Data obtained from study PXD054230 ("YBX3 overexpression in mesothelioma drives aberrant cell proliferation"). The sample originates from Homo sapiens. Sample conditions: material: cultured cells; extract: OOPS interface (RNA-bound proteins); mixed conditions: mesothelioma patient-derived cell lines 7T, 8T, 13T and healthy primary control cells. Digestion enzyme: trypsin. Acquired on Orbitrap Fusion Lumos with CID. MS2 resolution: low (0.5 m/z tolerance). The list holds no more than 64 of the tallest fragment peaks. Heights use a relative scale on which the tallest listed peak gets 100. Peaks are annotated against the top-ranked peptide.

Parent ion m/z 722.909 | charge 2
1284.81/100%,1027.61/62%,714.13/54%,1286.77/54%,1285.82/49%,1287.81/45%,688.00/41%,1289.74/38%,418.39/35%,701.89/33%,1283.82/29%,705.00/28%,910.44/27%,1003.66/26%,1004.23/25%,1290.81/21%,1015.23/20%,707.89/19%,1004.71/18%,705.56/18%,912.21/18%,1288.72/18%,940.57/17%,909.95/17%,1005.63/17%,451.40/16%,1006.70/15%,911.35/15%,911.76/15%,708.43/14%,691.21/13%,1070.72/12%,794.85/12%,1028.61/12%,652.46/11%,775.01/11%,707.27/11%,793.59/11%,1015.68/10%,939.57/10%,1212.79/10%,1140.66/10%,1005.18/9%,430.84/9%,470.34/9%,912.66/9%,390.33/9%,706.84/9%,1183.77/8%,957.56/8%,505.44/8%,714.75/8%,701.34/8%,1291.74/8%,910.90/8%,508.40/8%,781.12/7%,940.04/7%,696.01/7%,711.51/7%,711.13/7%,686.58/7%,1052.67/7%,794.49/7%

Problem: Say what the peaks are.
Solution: y(7) (793.59), y(8) +F (940.57), y(9) +S (1027.61), b(1) +(tmtpro)-L (418.39), b(2) +S (505.44), b(3) +F (652.46), b(6) +SMS (957.56), b(7) +L (1070.72), b(8) +L (1183.77), y(4)-H2O (470.34), b(6)-H2O (939.57), b(7)-H2O (1052.67), a(1) (390.33), a(4) (711.51), precursor-H2O(2+) (714.13), y(7) M+1 (794.49), y(9) M+1 (1028.61)

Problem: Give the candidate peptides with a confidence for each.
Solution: (tmtpro)-LSFSMSLLSR - 0.99

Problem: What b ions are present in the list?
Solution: b1, b2, b3, b6, b7 and b8.

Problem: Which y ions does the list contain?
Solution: y7, y8 and y9.

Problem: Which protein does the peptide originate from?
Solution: Helicase MOV-10 (MOV10, Q9HCE1), residues 427 to 436.